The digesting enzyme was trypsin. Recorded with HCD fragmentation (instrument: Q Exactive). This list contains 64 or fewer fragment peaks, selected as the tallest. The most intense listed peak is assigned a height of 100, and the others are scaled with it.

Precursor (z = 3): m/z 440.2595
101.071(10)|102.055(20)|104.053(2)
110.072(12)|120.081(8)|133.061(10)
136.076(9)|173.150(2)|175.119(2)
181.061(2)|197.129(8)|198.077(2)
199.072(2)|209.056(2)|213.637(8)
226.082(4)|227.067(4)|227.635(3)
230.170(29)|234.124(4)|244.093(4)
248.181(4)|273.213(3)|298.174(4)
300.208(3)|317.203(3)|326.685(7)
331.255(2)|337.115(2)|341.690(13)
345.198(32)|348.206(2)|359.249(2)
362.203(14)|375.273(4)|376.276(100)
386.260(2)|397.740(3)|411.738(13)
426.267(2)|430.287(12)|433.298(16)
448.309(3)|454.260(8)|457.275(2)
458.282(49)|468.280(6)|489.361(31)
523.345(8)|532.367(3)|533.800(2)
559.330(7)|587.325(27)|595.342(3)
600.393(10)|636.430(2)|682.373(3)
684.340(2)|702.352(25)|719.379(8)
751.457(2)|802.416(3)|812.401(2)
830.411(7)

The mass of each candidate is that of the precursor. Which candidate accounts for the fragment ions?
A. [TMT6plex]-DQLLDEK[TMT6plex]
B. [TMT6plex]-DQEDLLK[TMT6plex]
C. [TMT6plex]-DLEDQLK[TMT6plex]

C. The counts of b and y ions that match are 2 for A, 4 for B and 7 for C.

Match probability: 0.98
Fragment assignments: y1 = 376.276, b2 = 458.282, b1 = 345.198, y2 = 489.361, intact tag = 230.170, b3 = 587.325, b4 = 702.352, immonium E = 102.055, a2 = 430.287, y3-NH3 = 600.393, immonium Q = 101.071, a3 = 559.330, b5 = 830.411, int. DQ = 244.093, a5 = 802.416, a1 = 317.203, b4-H2O = 684.340, y1-NH3 = 359.249, b5-H2O = 812.401